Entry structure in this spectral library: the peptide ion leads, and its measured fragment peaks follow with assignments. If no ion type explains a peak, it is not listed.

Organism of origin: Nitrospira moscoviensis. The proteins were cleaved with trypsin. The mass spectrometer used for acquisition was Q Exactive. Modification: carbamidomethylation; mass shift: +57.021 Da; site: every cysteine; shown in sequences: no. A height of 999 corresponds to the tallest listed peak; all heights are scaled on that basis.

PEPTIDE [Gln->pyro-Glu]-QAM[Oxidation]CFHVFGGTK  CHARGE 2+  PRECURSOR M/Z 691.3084
101.071, 193 (immonium Q)
110.072, 704 (immonium H)
120.081, 437 (immonium F)
129.103, 999 (y1-H2O)
130.087, 460 (y1-NH3)
133.043, 133 (immonium C(cam))
147.113, 653 (y1)
155.082, 145 (a2)
230.151, 80 (y2-H2O)
248.161, 140 (y2)
266.115, 68 (b3-CH4SO)
305.183, 111 (y3)
330.112, 349 (b3)
362.205, 274 (y4)
384.202, 72 (internal FHV)
509.274, 491 (y5)
590.328, 62 (y6-H2O)
608.343, 262 (y6)
659.304, 137 (prec-CH4SO 2+)
710.274, 214 (b6-CH4SO)
745.402, 209 (y7)
746.274, 92 (a6)
774.266, 155 (b6)
892.461, 146 (y8)
1052.499, 55 (y9)
Confidence in the match: very strong

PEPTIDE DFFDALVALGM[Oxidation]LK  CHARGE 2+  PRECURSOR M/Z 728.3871
104.053, 36 (immonium M)
120.081, 999 (immonium F)
129.103, 298 (y1-H2O)
130.087, 70 (y1-NH3)
147.113, 134 (y1)
235.108, 956 (a2)
242.150, 85 (internal ALG)
260.197, 93 (y2)
263.103, 576 (b2)
284.198, 69 (internal ALV)
300.156, 100 (internal DAL)
318.149, 42 (internal LGM[Oxidation])
334.141, 161 (internal FDA)
343.234, 45 (y3-CH4SO)
389.183, 57 (internal ALGM[Oxidation])
399.224, 47 (internal DALV)
400.257, 242 (y4-CH4SO)
407.232, 78 (y3)
410.174, 97 (b3)
447.224, 58 (y4-NH3)
464.255, 233 (y4)
513.340, 124 (y5-CH4SO)
525.197, 62 (b4)
577.343, 127 (y5)
584.380, 263 (y6-CH4SO)
596.234, 74 (b5)
648.380, 221 (y6)
683.450, 239 (y7-CH4SO)
747.448, 183 (y7)
796.525, 85 (y8-CH4SO)
860.517, 65 (y8)
931.556, 47 (y9)
1046.578, 55 (y10)
Confidence in the match: very strong

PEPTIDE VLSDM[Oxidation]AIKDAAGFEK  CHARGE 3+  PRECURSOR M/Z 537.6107
120.081, 355 (immonium F)
129.103, 566 (y1-H2O)
130.087, 264 (y1-NH3)
147.113, 332 (y1)
157.134, 87 (internal AI-CO)
173.128, 52 (internal LS-CO)
175.072, 31 (internal SD-CO)
177.102, 35 (internal GF-CO)
185.131, 59 (internal AI)
185.165, 999 (a2)
200.103, 30 (internal AAG)
201.123, 49 (internal LS)
203.067, 61 (internal SD)
205.097, 43 (internal GF)
213.160, 195 (b2)
219.080, 61 (internal M[Oxidation]A)
242.186, 28 (internal IK)
258.145, 213 (y2-H2O)
263.070, 38 (internal DM[Oxidation])
276.156, 132 (y2)
298.141, 33 (internal LSD-H2O)
316.151, 29 (internal LSD)
332.164, 33 (internal M[Oxidation]AI)
334.107, 38 (internal DM[Oxidation]A)
350.103, 179 (internal SDM[Oxidation])
421.140, 204 (internal SDM[Oxidation]A)
423.224, 56 (y3)
480.247, 126 (y4)
551.284, 115 (y5)
566.804, 80 (y11-CH4SO 2+)
590.293, 84 (y11-NH3 2+)
598.808, 56 (y11 2+)
622.321, 166 (y6)
656.321, 34 (y12 2+)
667.835, 203 (y13-CH4SO 2+)
699.832, 115 (y13 2+)
719.331, 67 (y7-H2O)
737.347, 246 (y7)
865.445, 304 (y8)
978.528, 106 (y9)
1049.556, 87 (y10)
Confidence in the match: very strong

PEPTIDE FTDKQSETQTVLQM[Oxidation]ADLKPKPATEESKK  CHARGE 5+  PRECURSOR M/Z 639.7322
219.080, 83 (internal M[Oxidation]A)
221.129, 917 (a2)
226.156, 488 (internal KP)
229.119, 97 (internal DL)
230.114, 383 (internal TQ)
231.114, 88 (b2-H2O)
242.150, 523 (internal LQ)
242.187, 125 (internal LK)
244.129, 223 (internal DK)
249.124, 445 (b2)
275.209, 103 (y2)
313.153, 146 (internal TQT-H2O)
331.163, 109 (internal TQT)
334.107, 233 (internal M[Oxidation]AD)
345.178, 85 (internal TDK)
346.141, 110 (b3-H2O)
362.240, 244 (y3)
364.150, 94 (b3)
372.189, 94 (internal DKQ)
389.187, 106 (internal LQM[Oxidation])
445.236, 199 (y8 2+)
447.192, 128 (internal M[Oxidation]ADL)
460.216, 196 (b8-H2O 2+)
462.168, 90 (internal QM[Oxidation]AD)
469.223, 118 (b8 2+)
473.240, 150 (internal TDKQ)
475.227, 362 (b4-NH3)
491.285, 166 (y4)
492.246, 133 (b4)
524.248, 81 (b9-H2O 2+)
557.813, 188 (y10 2+)
574.767, 162 (b10-H2O 2+)
575.260, 297 (b10-NH3 2+)
602.295, 155 (b5-H2O)
603.290, 95 (y5-NH3)
620.312, 286 (b5)
621.859, 138 (y11 2+)
644.018, 199 (y17 3+)
678.398, 280 (y12 2+)
689.319, 219 (b6-H2O)
707.341, 198 (b6)
721.375, 210 (y6)
735.914, 161 (y13 2+)
771.435, 323 (y14 2+)
792.405, 116 (y7)
812.954, 208 (y15-CH4SO 2+)
818.374, 150 (b7-H2O)
836.378, 400 (b7)
844.949, 541 (y15 2+)
871.453, 128 (y8-H2O)
876.982, 100 (y16-CH4SO 2+)
877.481, 171 (y16-CH4SO 2+ isotope)
889.463, 999 (y8)
899.977, 99 (y16-H2O 2+)
900.468, 255 (y16-NH3 2+)
908.978, 178 (y16 2+)
919.412, 231 (b8-H2O)
933.519, 215 (y17-CH4SO 2+)
937.413, 211 (b8)
965.521, 233 (y17 2+)
966.022, 312 (y17 2+ isotope)
1015.047, 82 (y18 2+)
1096.604, 104 (y10-H2O)
1114.616, 771 (y10)
1242.700, 119 (y11)
1355.802, 90 (y12)
Confidence in the match: very strong